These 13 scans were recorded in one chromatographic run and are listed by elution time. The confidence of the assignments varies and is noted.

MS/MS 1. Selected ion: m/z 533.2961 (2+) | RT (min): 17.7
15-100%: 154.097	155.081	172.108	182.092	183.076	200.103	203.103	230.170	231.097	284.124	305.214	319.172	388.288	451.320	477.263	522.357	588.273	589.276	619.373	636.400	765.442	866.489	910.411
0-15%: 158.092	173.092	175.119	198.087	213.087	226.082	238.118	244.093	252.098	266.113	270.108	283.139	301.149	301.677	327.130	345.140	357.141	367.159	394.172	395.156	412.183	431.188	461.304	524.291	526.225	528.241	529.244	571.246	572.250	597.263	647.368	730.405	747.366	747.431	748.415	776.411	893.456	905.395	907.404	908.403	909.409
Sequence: QATENAK[+304.2071]
Reliability: 99%
Mods: a TMTpro tag on K7; Matched intensity: 54%; Bond coverage: 5 of 6; Protein match: Elongation factor 1-gamma (Eef1g, Q9D8N0); Neutral mass: 1064.578 Da
Peaks accounted for: y1 (451.320), y2 (522.357), y3 (636.400), y4 (765.442), y5 (866.489), b2 (200.103), b3 (301.149), y3-NH3 (619.373), y4-H2O (747.431), y4-NH3 (748.415), b2-H2O (182.092), b2-NH3 (183.076), b3-H2O (283.139), b3-NH3 (284.124), b4-H2O (412.183), b5-H2O (526.225), b6-H2O (597.263), a2 (172.108), precursor-H2O^2 (524.291), internal AT-H2O (155.081), internal AT (173.092), internal TE-CO (203.103), internal TE-H2O (213.087), internal EN-H2O (226.082), internal TE (231.097), internal EN (244.093), internal TEN-H2O (327.130), internal TEN (345.140), intact tag (305.214)

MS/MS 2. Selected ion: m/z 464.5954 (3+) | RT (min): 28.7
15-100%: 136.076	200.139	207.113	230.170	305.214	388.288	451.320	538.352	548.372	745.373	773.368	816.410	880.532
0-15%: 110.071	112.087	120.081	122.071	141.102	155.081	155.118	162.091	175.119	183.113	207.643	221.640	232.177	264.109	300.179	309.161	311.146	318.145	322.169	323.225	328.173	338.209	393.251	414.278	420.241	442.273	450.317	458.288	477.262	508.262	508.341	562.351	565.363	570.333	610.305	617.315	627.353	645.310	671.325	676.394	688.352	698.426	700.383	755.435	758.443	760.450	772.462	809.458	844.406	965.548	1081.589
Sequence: GNRPGYAGAPK[+304.2071]
Reliability: 99%
Mods: a TMTpro tag on K11; Matched intensity: 49%; Bond coverage: 5 of 10; Protein match: Lupus La protein homolog (Ssb, P32067); Neutral mass: 1390.764 Da
Peaks accounted for: y1 (451.320), y2 (548.372), b3 (328.173), b6 (645.310), b8 (773.368), b9 (844.406), b3-NH3 (311.146), a3 (300.179), a6 (617.315), a8 (745.373), a9 (816.410), internal PGY (318.145), immonium R-NH3 (112.087), immonium Y (136.076), intact tag (305.214)

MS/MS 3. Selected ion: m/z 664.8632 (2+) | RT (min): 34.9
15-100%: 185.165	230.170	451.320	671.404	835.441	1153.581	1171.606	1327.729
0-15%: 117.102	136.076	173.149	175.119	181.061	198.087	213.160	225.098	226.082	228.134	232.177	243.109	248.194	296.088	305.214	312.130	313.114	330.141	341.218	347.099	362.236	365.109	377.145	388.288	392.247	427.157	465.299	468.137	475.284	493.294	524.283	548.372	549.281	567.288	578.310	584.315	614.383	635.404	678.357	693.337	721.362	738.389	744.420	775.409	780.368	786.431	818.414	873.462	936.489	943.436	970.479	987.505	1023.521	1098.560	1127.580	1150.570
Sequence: [+304.2071]-STPPGPPNTR with an M+1 precursor
Reliability: 65%
Neutral mass: 1327.712 Da (M+1 peak)
Peaks accounted for: y1 (175.119), y5 (584.315), y7 (738.389), y8 (835.441), y9 (936.489), b1 (392.247), b2 (493.294), b5 (744.420), y5-NH3 (567.288), y7-NH3 (721.362), y8-NH3 (818.414), b2-H2O (475.284), a2 (465.299), precursor (1327.729), intact tag (305.214)

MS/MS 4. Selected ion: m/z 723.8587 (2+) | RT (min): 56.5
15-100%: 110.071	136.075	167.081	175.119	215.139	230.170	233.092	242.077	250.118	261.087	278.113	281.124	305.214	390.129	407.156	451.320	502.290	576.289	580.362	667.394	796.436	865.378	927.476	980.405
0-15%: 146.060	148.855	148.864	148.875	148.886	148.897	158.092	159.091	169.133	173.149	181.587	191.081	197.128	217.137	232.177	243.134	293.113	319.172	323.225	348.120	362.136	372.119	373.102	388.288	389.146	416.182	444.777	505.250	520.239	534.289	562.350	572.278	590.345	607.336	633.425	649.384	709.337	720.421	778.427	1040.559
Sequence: NYELMESEK[+304.2071]
Reliability: 99%
Mods: a TMTpro tag on K9; Matched intensity: 60%; Bond coverage: 7 of 8; Protein match: Erlin-2 (Erlin2, Q8BFZ9); Neutral mass: 1445.703 Da
Peaks accounted for: y1 (451.320), y2 (580.362), y3 (667.394), y4 (796.436), y5 (927.476), y6 (1040.559), b2 (278.113), b3 (407.156), b4 (520.239), y2-H2O (562.350), y3-H2O (649.384), y4-H2O (778.427), b2-NH3 (261.087), b3-H2O (389.146), b3-NH3 (390.129), a2 (250.118), internal EL-CO (215.139), internal EL (243.134), internal YE (293.113), internal MES (348.120), immonium Y (136.075), intact tag (305.214)

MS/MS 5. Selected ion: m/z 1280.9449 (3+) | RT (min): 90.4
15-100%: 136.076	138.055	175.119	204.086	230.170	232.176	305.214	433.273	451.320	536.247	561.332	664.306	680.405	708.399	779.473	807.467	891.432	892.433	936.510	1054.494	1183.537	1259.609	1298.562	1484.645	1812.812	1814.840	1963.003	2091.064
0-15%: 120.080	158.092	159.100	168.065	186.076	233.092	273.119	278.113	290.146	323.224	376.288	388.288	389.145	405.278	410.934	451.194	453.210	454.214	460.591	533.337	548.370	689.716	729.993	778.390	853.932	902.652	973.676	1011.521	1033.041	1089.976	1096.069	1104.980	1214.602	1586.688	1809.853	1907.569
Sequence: [+304.2071]-QQFVEYDK[+304.2071]NSDGAVTWDEYNIQM[+15.9949]YDR with an M+2 precursor
Reliability: 80%
Alternative assignments: [+304.2071]-QQFVEYDK[+304.2071]NSDGAVTW[+15.9949]DEYNIQMYDR with an M+2 precursor (10%)
Protein match: Reticulocalbin-2 (Rcn2, Q8BP92); Neutral mass: 3839.813 Da (M+2 peak)
Peaks accounted for, assuming the first: y1 (175.119), y2 (290.146), y3 (453.210), b1 (433.273), b2 (561.332), b3 (708.399), b4 (807.467), b5 (936.510), b7 (1214.602), b11 (1963.003), b13 (2091.064), y1-NH3 (158.092), y2-NH3 (273.119), y4-CH4SO (536.247), y5-CH4SO (664.306), y7-CH4SO (891.432), y8-CH4SO (1054.494), y9-CH4SO (1183.537), y10-CH4SO (1298.562), y11-CH4SO (1484.645), y15-CH4SO (1812.812), a1 (405.278), a2 (533.337), a3 (680.405), a4 (779.473), internal YN (278.113), immonium F (120.080), immonium Y (136.076), intact tag (305.214), y7-CH4SO iso1 (892.433)

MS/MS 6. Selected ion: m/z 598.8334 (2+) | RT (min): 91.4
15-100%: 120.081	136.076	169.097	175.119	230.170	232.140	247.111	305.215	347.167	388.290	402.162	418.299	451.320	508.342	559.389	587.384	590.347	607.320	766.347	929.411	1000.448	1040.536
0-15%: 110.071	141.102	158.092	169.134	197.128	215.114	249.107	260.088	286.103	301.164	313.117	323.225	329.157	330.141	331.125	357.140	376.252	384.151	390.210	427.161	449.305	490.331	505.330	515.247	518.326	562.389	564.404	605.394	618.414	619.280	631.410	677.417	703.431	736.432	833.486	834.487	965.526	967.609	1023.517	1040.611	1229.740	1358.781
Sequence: [+304.2071]-IGDLFN[+0.9840]GR
Reliability: 99%
Mods: a TMTpro tag on the N-terminus and deamidation on N6; Matched intensity: 30%; Bond coverage: 6 of 7; Neutral mass: 1195.652 Da
Peaks accounted for: y1 (175.119), y2 (232.140), y3 (347.167), y5 (607.320), b1 (418.299), b3 (590.347), b4 (703.431), b6 (965.526), y1-NH3 (158.092), y2-NH3 (215.114), y3-H2O (329.157), y3-NH3 (330.141), immonium F (120.081), intact tag (305.215)

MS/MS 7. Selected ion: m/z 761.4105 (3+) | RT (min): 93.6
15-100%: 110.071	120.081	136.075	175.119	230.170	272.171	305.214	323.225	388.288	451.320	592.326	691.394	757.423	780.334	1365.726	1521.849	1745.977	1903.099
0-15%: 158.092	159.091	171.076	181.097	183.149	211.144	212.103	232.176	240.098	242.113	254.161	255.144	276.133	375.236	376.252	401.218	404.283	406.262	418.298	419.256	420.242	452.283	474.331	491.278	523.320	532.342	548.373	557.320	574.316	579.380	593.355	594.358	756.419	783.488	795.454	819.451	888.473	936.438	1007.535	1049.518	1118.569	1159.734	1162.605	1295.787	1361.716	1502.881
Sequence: [+304.2071]-ADTVQSTILLRPPYC[+47.9847]PR
Reliability: 85%
Mods: a TMTpro tag on the N-terminus and trioxidation on C15; Matched intensity: 41%; Bond coverage: 12 of 16; Protein match: Peptidyl-prolyl cis-trans isomerase FKBP10 (Fkbp10, Q61576); Neutral mass: 2281.210 Da
Peaks accounted for: y1 (175.119), y2 (272.171), y6 (780.334), y7 (936.438), y8 (1049.518), y9 (1162.605), b1 (376.252), b2 (491.278), b3 (592.326), b4 (691.394), b5 (819.451), b7 (1007.535), b11 (1502.881), y1-NH3 (158.092), y2-H2O (254.161), y2-NH3 (255.144), b3-H2O (574.316), b6-H2O (888.473), immonium Y (136.075), intact tag (305.214)

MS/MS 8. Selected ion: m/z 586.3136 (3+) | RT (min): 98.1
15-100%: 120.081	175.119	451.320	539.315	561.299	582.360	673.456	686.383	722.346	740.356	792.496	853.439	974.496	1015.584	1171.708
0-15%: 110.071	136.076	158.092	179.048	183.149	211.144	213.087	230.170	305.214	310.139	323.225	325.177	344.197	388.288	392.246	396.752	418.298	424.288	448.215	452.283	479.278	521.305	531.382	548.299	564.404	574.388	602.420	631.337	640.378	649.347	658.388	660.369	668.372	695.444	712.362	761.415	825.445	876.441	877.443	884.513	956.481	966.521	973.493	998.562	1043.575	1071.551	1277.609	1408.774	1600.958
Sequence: [+304.2071]-FSFPPDTVIGSER with an M+1 precursor
Reliability: 99%
Mods: a TMTpro tag on the N-terminus; Matched intensity: 31%; Bond coverage: 10 of 12; Protein match: CD109 antigen (Cd109, Q8R422); Neutral mass: 1755.919 Da (M+1 peak)
Peaks accounted for: y1 (175.119), y4 (448.215), y5 (561.299), y6 (660.369), y7 (761.415), y8 (876.441), y9 (973.493), b1 (452.283), b2 (539.315), b3 (686.383), y1-NH3 (158.092), b2-H2O (521.305), b3-H2O (668.372), a1 (424.288), a3 (658.388), internal PPD (310.139), immonium F (120.081), intact tag (305.214), y8 iso1 (877.443), y9 iso1 (974.496)

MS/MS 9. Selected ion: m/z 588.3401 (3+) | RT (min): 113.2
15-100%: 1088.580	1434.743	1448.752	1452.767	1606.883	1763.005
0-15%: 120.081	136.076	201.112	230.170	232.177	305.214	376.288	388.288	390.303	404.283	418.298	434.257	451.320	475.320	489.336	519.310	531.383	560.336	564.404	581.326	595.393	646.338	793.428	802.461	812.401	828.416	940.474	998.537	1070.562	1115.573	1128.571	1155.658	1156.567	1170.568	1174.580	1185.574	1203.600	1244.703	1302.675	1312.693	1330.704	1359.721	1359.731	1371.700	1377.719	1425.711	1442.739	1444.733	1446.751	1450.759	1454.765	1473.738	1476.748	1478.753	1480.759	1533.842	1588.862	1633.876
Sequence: not identified
Neutral mass: 1761.998 Da

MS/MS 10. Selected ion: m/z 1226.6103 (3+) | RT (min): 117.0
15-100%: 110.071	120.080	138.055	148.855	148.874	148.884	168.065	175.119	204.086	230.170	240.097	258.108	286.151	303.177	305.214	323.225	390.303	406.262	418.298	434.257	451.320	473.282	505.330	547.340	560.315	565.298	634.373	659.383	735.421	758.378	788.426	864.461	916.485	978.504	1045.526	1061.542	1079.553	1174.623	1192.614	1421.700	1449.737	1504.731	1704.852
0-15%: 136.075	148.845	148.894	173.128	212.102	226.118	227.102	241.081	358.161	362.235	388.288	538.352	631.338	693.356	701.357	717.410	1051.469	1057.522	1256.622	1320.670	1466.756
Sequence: [+304.2071]-LESTENTLQEATSSISLM[+15.9949]TQFEQEVSGLQR with an M+1 precursor
Reliability: 99%
Mods: a TMTpro tag on the N-terminus and oxidation on M18; Matched intensity: 58%; Bond coverage: 17 of 29; Protein match: Inhibitor of nuclear factor kappa-B kinase-interacting protein (Ikbip, Q9DBZ1); Neutral mass: 3676.809 Da (M+1 peak)
Peaks accounted for: y1 (175.119), y2 (303.177), y4 (473.282), y5 (560.315), y6 (659.383), y7 (788.426), y8 (916.485), y9 (1045.526), y12 (1421.700), b1 (418.298), b2 (547.340), b3 (634.373), b4 (735.421), b5 (864.461), b6 (978.504), b7 (1079.553), b10 (1449.737), y2-NH3 (286.151), y13-CH4SO (1504.731), y15-CH4SO (1704.852), b4-H2O (717.410), b7-H2O (1061.542), b8-H2O (1174.623), a1 (390.303), internal QE-H2O (240.097), internal QE (258.108), immonium F (120.080), intact tag (305.214)

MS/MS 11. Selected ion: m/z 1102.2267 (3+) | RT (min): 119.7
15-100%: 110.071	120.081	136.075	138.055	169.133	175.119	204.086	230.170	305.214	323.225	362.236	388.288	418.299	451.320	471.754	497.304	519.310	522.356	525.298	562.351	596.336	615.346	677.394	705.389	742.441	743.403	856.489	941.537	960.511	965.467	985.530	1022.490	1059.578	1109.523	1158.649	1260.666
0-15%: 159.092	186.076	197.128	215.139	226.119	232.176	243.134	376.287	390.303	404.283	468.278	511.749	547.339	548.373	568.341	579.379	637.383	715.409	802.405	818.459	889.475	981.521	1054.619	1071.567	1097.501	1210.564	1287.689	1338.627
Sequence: [+304.2071]-YYGGGYGSTQATFM[+15.9949]VFQALAQYQK[+304.2071] with an M+1 precursor
Reliability: 98%
Mods: a TMTpro tag on the N-terminus, oxidation on M14 and a TMTpro tag on K24; Matched intensity: 29%; Bond coverage: 12 of 23; Protein match: Complement C3 (C3, Q2UVX4); Neutral mass: 3303.658 Da (M+1 peak)
Peaks accounted for: y1 (451.320), y2 (579.379), y3 (742.441), y5 (941.537), y6 (1054.619), b1 (468.278), b5 (802.405), b6 (965.467), b7 (1022.490), b8 (1109.523), b9 (1210.564), b10 (1338.627), y2-NH3 (562.351), immonium F (120.081), immonium Y (136.075), intact tag (305.214)

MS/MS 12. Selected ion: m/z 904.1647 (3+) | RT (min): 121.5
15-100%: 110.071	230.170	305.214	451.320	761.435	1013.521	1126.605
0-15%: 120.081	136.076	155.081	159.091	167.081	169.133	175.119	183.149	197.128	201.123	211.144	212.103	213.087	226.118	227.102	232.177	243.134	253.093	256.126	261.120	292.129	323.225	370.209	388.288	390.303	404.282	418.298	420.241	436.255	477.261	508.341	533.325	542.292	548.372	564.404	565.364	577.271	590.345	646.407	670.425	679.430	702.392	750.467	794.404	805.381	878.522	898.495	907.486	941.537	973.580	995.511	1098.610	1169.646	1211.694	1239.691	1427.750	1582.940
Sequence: [+304.2071]-IDLDHDLIMGIYQGAADLK[+304.2071] with an M+1 precursor
Reliability: 99%
Mods: a TMTpro tag on the N-terminus and a TMTpro tag on K19; Matched intensity: 65%; Bond coverage: 15 of 18; Protein match: E3 ubiquitin/ISG15 ligase TRIM25 (Trim25, Q61510); Neutral mass: 2709.472 Da (M+1 peak)
Peaks accounted for: y1 (451.320), y2 (564.404), y3 (679.430), y4 (750.467), y6 (878.522), y8 (1169.646), b1 (418.298), b2 (533.325), b3 (646.407), b4 (761.435), b5 (898.495), b6 (1013.521), b7 (1126.605), b8 (1239.691), b10 (1427.750), b6-H2O (995.511), a1 (390.303), a7 (1098.610), a8 (1211.694), internal DH (253.093), internal YQ (292.129), immonium H (110.071), immonium Y (136.076), intact tag (305.214)

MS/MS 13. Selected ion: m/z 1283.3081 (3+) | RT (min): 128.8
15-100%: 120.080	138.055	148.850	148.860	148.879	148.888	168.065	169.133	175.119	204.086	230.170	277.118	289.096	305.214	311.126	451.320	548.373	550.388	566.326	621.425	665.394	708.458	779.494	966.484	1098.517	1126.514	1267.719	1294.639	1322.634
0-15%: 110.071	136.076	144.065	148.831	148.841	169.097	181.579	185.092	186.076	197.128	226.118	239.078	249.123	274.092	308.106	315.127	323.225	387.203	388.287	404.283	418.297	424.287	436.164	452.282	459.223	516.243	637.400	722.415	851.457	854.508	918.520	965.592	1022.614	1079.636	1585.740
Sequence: [+304.2071]-FNVGEDC[+57.0215]PVFDGLFEFC[+57.0215]QLSTGGSVASAVK[+304.2071] with an M+2 precursor
Reliability: 99%
Mods: a TMTpro tag on the N-terminus, carbamidomethylation on C7, carbamidomethylation on C17 and a TMTpro tag on K30; Matched intensity: 64%; Bond coverage: 17 of 29; Protein match: Histone deacetylase 1 (Hdac1, O09106); Neutral mass: 3846.902 Da (M+2 peak)
Peaks accounted for: y1 (451.320), y2 (550.388), y3 (621.425), y4 (708.458), y5 (779.494), y7 (965.592), y8 (1022.614), y9 (1079.636), y11 (1267.719), b1 (452.282), b2 (566.326), b3 (665.394), b4 (722.415), b5 (851.457), b6 (966.484), b7 (1126.514), b9 (1322.634), a1 (424.287), a3 (637.400), a7 (1098.517), a9 (1294.639), internal PV-CO (169.133), internal PV (197.128), internal FE-CO (249.123), internal FE (277.118), internal C[+57.0215]Q (289.096), internal FC[+57.0215] (308.106), internal FC[+57.0215]Q (436.164), internal PVFD (459.223), internal PVFDG (516.243), immonium F (120.080), intact tag (305.214)

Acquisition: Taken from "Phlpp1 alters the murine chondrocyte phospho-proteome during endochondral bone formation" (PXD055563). The sample analysed here came from Mus musculus. The sample: material: chondrocytes; extract: total protein (unenriched); fraction: 08. Digestion was done with trypsin. Instrument = Orbitrap Fusion Lumos.